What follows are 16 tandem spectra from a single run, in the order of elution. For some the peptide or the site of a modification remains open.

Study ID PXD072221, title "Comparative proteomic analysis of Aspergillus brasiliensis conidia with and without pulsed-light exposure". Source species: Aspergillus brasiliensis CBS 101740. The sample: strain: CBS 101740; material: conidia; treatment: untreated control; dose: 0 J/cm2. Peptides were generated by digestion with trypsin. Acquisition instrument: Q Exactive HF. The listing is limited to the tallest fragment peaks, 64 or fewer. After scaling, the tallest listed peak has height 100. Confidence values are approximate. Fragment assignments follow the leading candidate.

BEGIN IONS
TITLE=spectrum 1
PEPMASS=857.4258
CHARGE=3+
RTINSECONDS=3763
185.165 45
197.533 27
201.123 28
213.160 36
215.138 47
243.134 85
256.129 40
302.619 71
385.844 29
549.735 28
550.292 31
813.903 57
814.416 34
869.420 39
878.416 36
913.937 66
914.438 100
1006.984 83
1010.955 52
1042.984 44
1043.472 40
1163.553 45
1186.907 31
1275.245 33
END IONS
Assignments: 813.903 -> y14^2, 878.416 -> y15^2, 913.937 -> y16^2, 1006.984 -> y17^2, 1163.553 -> y20^2, 243.134 -> b2, 869.420 -> y15-18^2, 215.138 -> a2, 914.438 -> y16^2 iso1
Match: LELEAWAEGENIHFDTARPVDR isolated at M+2
Chance of being right: 60%
Runners-up: none found
Observed mass: 2569.256 Da (M+2 peak)

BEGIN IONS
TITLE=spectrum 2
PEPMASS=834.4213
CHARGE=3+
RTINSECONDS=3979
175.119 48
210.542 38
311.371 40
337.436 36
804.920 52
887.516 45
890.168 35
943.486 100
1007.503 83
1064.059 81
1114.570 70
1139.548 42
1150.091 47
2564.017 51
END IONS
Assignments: 175.119 -> y1, 804.920 -> y13^2, 1007.503 -> y16^2, 1064.059 -> y17^2, 1114.570 -> y18^2, 1150.091 -> y19^2
Match: SN(deam)ATLEFEAIWREHEQTGLLR
Chance of being right: 55%
Runners-up: SNATLEFEAIWREHEQTGLLR isolated at M+1 (35%)
The 1 Da shift has two readings: isotope or deamidation.
Taxon: Aspergillus brasiliensis
Observed mass: 2500.242 Da

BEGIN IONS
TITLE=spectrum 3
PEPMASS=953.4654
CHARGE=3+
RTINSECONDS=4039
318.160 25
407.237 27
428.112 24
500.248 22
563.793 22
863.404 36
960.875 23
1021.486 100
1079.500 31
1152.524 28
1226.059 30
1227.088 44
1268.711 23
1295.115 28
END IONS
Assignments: 1021.486 -> y19^2, 1152.524 -> y21^2, 1226.059 -> y22^2, 863.404 -> y23^3, 407.237 -> b4, 563.793 -> y10-18^2
Match: GVIHFFDPANSARDDAIAEEDAEVLR isolated at M+1
Chance of being right: 60%
Runners-up: none found
Observed mass: 2857.374 Da (M+1 peak)

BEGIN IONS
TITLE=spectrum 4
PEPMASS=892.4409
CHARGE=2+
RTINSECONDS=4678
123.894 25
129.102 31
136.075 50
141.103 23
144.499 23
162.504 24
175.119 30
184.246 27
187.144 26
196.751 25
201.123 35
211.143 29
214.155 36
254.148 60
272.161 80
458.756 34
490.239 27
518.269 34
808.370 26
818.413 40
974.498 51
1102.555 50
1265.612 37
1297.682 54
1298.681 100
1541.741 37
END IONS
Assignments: 175.119 -> y1, 490.239 -> y3, 818.413 -> y6, 974.498 -> y8, 1102.555 -> y9, 1265.612 -> y10, 1541.741 -> y12, 518.269 -> b4, 214.155 -> a2, 136.075 -> imm(Y)
Match: QIEFYQGVLNTWER isolated at M+1
Chance of being right: 98%
Runners-up: none found
Elemental formula: C82H119N21O24
Calculated monoisotopic mass: 1781.8737 Da
Taxon: Aspergillus brasiliensis
Observed mass: 1782.867 Da (M+1 peak)

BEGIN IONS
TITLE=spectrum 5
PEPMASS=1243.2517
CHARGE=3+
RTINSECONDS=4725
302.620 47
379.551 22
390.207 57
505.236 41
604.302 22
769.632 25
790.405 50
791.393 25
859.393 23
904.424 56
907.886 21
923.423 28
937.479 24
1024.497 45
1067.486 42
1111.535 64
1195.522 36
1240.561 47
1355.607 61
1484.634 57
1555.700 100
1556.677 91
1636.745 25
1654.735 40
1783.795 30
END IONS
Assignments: 390.207 -> y3, 505.236 -> y4, 604.302 -> y5, 790.405 -> y7, 937.479 -> y8, 1024.497 -> y9, 1111.535 -> y10, 1240.561 -> y11, 1355.607 -> y12, 1484.634 -> y13, 1555.700 -> y14, 1654.735 -> y15, 904.424 -> b7, 1067.486 -> b8, 1636.745 -> y15-18
Match: NYRDQQVYGAGSSSLFAVQVAEDESSFSVVDNTR isolated at M+2
Chance of being right: 85%
Runners-up: none found
Elemental formula: C159H241N45O59
Calculated monoisotopic mass: 3724.7241 Da
Taxon: Aspergillus brasiliensis
Observed mass: 3726.733 Da (M+2 peak)

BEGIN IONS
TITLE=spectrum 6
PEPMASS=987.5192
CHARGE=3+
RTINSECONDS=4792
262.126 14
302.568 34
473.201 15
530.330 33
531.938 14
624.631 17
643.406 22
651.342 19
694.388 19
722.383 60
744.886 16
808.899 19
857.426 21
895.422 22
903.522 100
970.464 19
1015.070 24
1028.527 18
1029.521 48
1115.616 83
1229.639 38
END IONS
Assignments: 530.330 -> y5, 643.406 -> y6, 903.522 -> y8, 1115.616 -> y10, 1229.639 -> y11, 651.342 -> b5, 722.383 -> b6, 808.899 -> b13^2, 1028.527 -> b17^2, 694.388 -> a6, 473.201 -> internal PDPY
Match: KFFDLAPYKTFEEINPDPYIAAQLK isolated at M+2
Chance of being right: 90%
Runners-up: none found
Elemental formula: C142H208N30O39
Calculated monoisotopic mass: 2957.5215 Da
Taxon: Aspergillus brasiliensis
Observed mass: 2959.536 Da (M+2 peak)

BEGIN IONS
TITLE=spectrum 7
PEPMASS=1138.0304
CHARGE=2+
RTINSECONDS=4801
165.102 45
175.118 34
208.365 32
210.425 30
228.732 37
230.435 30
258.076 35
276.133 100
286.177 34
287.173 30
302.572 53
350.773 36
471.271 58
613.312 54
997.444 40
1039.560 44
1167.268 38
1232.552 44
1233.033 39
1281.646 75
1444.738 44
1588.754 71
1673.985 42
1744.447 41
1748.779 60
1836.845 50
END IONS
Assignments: 175.118 -> y1, 613.312 -> y4, 1039.560 -> y8, 1281.646 -> y11, 1444.738 -> y12, 1588.754 -> y14, 1748.779 -> y15, 276.133 -> b2
Match: FQYSC(cam)GSYGNAAELLYQFR isolated at M+1
Chance of being right: 90%
Runners-up: none found
Elemental formula: C103H144N26O31S
Calculated monoisotopic mass: 2273.0212 Da
Taxon: Aspergillus brasiliensis
Observed mass: 2274.046 Da (M+1 peak)

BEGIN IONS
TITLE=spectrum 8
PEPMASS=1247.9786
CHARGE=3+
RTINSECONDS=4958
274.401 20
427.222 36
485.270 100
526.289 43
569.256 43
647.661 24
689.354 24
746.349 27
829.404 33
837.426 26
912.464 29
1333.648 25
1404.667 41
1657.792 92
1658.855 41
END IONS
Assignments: 485.270 -> y5, 746.349 -> y7, 1333.648 -> y13, 1404.667 -> y14, 1657.792 -> y17, 829.404 -> y17^2, 569.256 -> internal PNEDI
Match: ASVVPNEDISVVLAPSIEVYPGVATSSNVVC(cam)TPPGSK isolated at M+2
Chance of being right: 55%
Runners-up: none found
Observed mass: 3740.914 Da (M+2 peak)

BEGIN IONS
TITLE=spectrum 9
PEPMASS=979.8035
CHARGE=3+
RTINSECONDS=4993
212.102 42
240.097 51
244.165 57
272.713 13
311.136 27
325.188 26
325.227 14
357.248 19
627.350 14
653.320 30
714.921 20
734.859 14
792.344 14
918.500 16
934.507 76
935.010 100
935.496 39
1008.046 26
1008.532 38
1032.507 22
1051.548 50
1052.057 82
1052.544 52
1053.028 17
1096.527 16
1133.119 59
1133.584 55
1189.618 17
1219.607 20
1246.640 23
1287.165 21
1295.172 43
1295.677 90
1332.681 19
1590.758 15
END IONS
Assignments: 244.165 -> y2, 357.248 -> y3, 1246.640 -> y10, 1590.758 -> y13
Match: MSGLGVEW(ox)GQNGLTGWC(cam)NSQTLWLPK isolated at M+2
Chance of being right: 25%
Runners-up: M(ox)SGLGVEWGQNGLTGWC(cam)NSQTLWLPK isolated at M+2 (25%); MSGLGVEWGQNGLTGW(ox)C(cam)NSQTLWLPK isolated at M+2 (5%)
The site of the modification is ambiguous.
Observed mass: 2936.389 Da (M+2 peak)

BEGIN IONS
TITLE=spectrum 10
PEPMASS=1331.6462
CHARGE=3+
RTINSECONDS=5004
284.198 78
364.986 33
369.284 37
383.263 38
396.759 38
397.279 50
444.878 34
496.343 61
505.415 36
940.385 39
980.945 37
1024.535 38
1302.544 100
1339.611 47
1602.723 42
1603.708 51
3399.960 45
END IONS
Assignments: 1302.544 -> y12, 1603.708 -> y15, 284.198 -> b3, 397.279 -> b4, 496.343 -> b5, 1339.611 -> y13-64, 369.284 -> a4
Match: VALIVIDGWGVAGPDSPKDGDAIAAAETPFM(ox)SGFAEAN(deam)SK isolated at M+1
Chance of being right: 45%
Runners-up: VALIVIDGWGVAGPDSPKDGDAIAAAETPFM(ox)SGFAEANSK isolated at M+2 (15%)
The 1 Da shift has two readings: isotope or deamidation.
Observed mass: 3991.917 Da (M+1 peak)

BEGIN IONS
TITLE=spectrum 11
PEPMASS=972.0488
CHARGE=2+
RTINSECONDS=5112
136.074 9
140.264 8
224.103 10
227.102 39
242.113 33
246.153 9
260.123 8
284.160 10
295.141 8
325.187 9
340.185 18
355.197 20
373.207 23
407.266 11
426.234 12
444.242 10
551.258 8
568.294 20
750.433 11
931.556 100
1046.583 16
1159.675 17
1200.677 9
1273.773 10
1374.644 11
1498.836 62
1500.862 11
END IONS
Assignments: 407.266 -> y3, 931.556 -> y8, 1046.583 -> y9, 1159.675 -> y10, 1498.836 -> y13, 260.123 -> b3, 373.207 -> b4, 444.242 -> b5, 242.113 -> b3-18, 355.197 -> b4-18, 426.234 -> b5-18, 227.102 -> internal PE, 325.187 -> internal PNL, 340.185 -> internal PEI, 568.294 -> internal PEILD
Match: ATSLAPEILDPNLSIFLK isolated at M+1
Chance of being right: 90%
Runners-up: none found
Elemental formula: C90H148N20O27
Calculated monoisotopic mass: 1941.0823 Da
Taxon: Aspergillus brasiliensis
Observed mass: 1942.083 Da (M+1 peak)

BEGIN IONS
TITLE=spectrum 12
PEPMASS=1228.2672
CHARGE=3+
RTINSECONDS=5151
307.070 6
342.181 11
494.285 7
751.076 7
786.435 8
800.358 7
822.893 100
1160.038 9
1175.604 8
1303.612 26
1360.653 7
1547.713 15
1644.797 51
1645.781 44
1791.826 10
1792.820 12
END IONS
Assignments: 1303.612 -> y13, 1547.713 -> y15, 1644.797 -> y16, 822.893 -> y16^2, 1791.826 -> y17, 1360.653 -> b12, 1645.781 -> b15-18, 342.181 -> internal FPP, 1792.820 -> y17 iso1
Match: ADKDLFELDALESESLIFPPFPASDENTSGGQLK isolated at M+2
Chance of being right: 60%
Runners-up: none found
Observed mass: 3681.780 Da (M+2 peak)

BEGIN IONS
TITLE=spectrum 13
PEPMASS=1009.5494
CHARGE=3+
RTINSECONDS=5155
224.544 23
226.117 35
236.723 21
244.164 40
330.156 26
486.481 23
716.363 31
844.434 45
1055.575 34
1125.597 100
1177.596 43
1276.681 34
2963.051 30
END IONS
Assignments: 244.164 -> y2, 1177.596 -> y10, 1276.681 -> y11, 844.434 -> b8, 1125.597 -> b11, 226.117 -> internal PQ
Match: KALDSLSEPLAPQVAEVVNSEFETLLPK isolated at M+2
Chance of being right: 60%
Runners-up: none found
Observed mass: 3025.626 Da (M+2 peak)

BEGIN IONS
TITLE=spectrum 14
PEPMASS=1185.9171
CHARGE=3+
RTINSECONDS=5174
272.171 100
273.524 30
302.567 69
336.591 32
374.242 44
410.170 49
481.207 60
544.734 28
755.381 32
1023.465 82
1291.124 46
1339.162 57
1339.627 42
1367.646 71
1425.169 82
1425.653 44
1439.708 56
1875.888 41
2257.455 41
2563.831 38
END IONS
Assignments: 374.242 -> y3, 1023.465 -> y10, 1439.708 -> y14, 1875.888 -> y18, 1339.162 -> y26^2, 1367.646 -> y27^2, 1425.169 -> y28^2, 481.207 -> b4, 410.170 -> internal FFD
Match: AFFDLLN(deam)GPSANFDAVLGHEGFLVGAEGGYDVQK
Chance of being right: 35%
Runners-up: AFFDLLNGPSANFDAVLGHEGFLVGAEGGYDVQK isolated at M+1 (20%)
The 1 Da shift has two readings: isotope or deamidation.
Observed mass: 3554.729 Da

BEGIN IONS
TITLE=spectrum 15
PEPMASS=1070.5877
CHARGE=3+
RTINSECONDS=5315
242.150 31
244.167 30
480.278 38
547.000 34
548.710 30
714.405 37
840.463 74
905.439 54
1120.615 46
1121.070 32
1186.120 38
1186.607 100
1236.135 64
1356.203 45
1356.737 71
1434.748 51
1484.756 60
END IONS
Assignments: 714.405 -> y7, 840.463 -> y18^2, 1121.070 -> y23^2, 1186.607 -> y24^2, 1236.135 -> y25^2, 1356.737 -> y27^2, 1434.748 -> y29^2, 242.150 -> b2, 480.278 -> b5-17
Match: QIVGVIQVMGQ(deam)FLDGLAIGTAVPADSGARPAR isolated at M+1
Chance of being right: 60%
Runners-up: QIVGVIQVMGQFLDGLAIGTAVPADSGARPAR isolated at M+2 (30%)
The 1 Da shift has two readings: isotope or deamidation.
Taxon: Aspergillus brasiliensis
Observed mass: 3208.741 Da (M+1 peak)

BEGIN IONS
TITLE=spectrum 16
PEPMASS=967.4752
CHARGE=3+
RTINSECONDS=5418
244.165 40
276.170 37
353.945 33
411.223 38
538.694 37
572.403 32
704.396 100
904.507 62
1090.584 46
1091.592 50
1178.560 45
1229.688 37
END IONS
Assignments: 704.396 -> y6, 904.507 -> y8, 1090.584 -> y9, 276.170 -> y2-18, 411.223 -> internal IPAE, 1091.592 -> y9 iso1
Match: GLYEEAGPGTEEADLYLWSIPAELFK isolated at M+2
Chance of being right: 60%
Runners-up: none found
Observed mass: 2899.404 Da (M+2 peak)